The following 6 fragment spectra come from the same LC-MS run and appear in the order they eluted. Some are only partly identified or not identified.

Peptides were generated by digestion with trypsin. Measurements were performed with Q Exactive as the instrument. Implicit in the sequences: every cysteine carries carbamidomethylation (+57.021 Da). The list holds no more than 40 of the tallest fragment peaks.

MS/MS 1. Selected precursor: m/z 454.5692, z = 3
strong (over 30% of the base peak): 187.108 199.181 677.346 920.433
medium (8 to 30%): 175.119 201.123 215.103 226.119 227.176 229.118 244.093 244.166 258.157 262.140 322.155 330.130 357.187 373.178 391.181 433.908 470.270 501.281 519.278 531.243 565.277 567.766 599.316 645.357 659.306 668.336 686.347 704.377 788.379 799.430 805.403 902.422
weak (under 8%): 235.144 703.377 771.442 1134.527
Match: IIDVDQGTKEDK with an M+1 precursor
Chance of being right: 0.99
Annotated peaks: [(262.140, "y2 +DK"), (391.181, "y3 +E"), (519.278, "y4 +K"), (677.346, "y6 +GT"), (805.403, "y7 +Q"), (920.433, "y8 +D"), (1134.527, "y10 +DV"), (567.766, "y10 2+"), (227.176, "b2 +II"), (788.379, "y7-NH3"), (902.422, "y8-H2O"), (199.181, "a2"), (330.130, "int DVD")]

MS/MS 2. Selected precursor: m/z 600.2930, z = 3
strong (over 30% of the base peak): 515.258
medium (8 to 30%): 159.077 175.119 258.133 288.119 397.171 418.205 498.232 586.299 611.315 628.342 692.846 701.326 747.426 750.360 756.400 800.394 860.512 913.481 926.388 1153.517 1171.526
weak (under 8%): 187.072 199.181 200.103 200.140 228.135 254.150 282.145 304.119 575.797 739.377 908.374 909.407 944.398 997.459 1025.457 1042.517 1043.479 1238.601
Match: unassigned

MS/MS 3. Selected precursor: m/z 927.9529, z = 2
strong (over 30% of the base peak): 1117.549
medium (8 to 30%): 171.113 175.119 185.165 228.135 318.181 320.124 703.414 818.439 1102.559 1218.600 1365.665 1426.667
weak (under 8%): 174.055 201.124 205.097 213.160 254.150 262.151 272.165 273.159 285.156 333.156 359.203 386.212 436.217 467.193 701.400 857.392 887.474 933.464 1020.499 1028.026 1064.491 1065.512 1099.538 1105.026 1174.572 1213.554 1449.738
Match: GLTW[Dioxidation]FTPSDDQSLISR
Chance of being right: 0.90
Annotated peaks: [(175.119, "y1 +R"), (262.151, "y2 +S"), (703.414, "y6"), (818.439, "y7 +D"), (933.464, "y8 +D"), (1020.499, "y9 +S"), (1117.549, "y10 +P"), (1218.600, "y11 +T"), (1365.665, "y12 +F"), (171.113, "b2 +GL"), (272.165, "b3 +T"), (1099.538, "y10-H2O"), (254.150, "b3-H2O"), (201.124, "int SL"), (320.124, "int TW[Dioxidation]"), (467.193, "int TW[Dioxidation]F")]

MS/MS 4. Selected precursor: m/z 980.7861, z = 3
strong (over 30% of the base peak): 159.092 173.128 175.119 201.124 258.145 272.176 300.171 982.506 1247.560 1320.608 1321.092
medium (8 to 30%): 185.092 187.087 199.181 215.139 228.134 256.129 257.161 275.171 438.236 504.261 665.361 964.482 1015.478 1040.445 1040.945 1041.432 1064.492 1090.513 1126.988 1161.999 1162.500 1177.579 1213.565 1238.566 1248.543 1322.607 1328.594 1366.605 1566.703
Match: IWFGLATAHDFESHDGMTEENLYQK with an M+1 precursor
Chance of being right: 0.65
Could also be: IWFGLATAHDFESHDGMTEEN[Deamidated]LYQK (confidence 0.25)
Annotated peaks for the first candidate: [(275.171, "y2 +QK"), (438.236, "y3 +Y"), (665.361, "y5 +NL"), (1040.445, "y17 2+"), (1161.999, "y20 2+ +ATA"), (1320.608, "y23 2+ +FGL"), (300.171, "b2 +IW"), (504.261, "b4 +FG"), (257.161, "y2-H2O"), (258.145, "y2-NH3"), (272.176, "a2"), (159.092, "immonium W"), (1040.945, "y17 2+ 13C"), (1162.500, "y20 2+ 13C")]

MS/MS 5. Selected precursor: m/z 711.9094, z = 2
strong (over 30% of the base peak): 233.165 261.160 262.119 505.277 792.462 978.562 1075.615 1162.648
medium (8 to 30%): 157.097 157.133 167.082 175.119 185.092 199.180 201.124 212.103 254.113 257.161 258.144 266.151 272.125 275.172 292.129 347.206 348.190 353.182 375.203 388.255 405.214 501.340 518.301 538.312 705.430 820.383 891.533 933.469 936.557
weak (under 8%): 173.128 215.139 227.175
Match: FLSPSVSGFLLQK
Chance of being right: 0.99
Annotated peaks: [(275.172, "y2 +QK"), (388.255, "y3 +L"), (501.340, "y4 +L"), (705.430, "y6 +GF"), (792.462, "y7 +S"), (891.533, "y8 +V"), (978.562, "y9 +S"), (1075.615, "y10 +P"), (538.312, "y10 2+"), (1162.648, "y11 +S"), (261.160, "b2 +FL"), (348.190, "b3 +S"), (257.161, "y2-H2O"), (258.144, "y2-NH3"), (233.165, "a2"), (157.097, "int SP-CO"), (167.082, "int SP-H2O"), (173.128, "int LS-CO"), (185.092, "int SP"), (199.180, "int LL-CO"), (201.124, "int LS"), (227.175, "int LL"), (254.113, "int SPS-H2O"), (272.125, "int SPS"), (292.129, "int SGF"), (405.214, "int SGFL")]

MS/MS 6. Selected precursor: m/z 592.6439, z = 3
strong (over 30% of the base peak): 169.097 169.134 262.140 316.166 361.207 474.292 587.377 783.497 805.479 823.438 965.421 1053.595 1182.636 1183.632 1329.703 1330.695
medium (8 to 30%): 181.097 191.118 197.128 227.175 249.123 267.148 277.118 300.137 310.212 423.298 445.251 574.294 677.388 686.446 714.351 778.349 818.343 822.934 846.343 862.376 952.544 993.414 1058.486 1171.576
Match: MPAFFETFPVILVDK with a sodium ion in place of a proton (+21.982 Da) (unlocalised)
Chance of being right: 0.90
Annotated peaks: [(262.140, "y2 +DK"), (361.207, "y3 +V"), (474.292, "y4 +L"), (587.377, "y5 +I"), (686.446, "y6 +V"), (783.497, "y7 +P"), (1182.636, "y10 +E[Cation:Na]TF"), (1329.703, "y11 +F"), (822.934, "y14 2+ +PAF"), (300.137, "b3 +MPA"), (846.343, "b7"), (993.414, "b8 +F"), (965.421, "a8"), (310.212, "int PVI"), (316.166, "int PAF"), (423.298, "int PVIL"), (823.438, "y14 2+ 13C"), (1183.632, "y10 13C")]